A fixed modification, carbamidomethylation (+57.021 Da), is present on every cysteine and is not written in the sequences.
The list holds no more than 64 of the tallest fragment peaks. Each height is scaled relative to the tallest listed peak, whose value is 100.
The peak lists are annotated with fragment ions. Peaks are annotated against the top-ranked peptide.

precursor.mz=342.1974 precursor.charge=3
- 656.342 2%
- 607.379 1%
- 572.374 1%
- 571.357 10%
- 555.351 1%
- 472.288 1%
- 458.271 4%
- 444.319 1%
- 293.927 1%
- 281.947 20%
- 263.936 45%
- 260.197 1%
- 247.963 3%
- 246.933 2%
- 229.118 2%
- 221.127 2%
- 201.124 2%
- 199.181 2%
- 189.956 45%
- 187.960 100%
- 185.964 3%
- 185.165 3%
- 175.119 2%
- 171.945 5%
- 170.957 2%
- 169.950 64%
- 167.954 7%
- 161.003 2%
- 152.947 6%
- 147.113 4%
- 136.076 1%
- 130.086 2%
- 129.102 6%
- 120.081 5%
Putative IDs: no reliable match
Neutral mass: 1023.570 Da

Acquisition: Experimental condition: organism: Metallosphaera javensis; material: whole cells; treatment: none (host monoculture). The digestion used trypsin. The mass spectrometer used was Orbitrap Exploris 480, with HCD as the fragmentation method.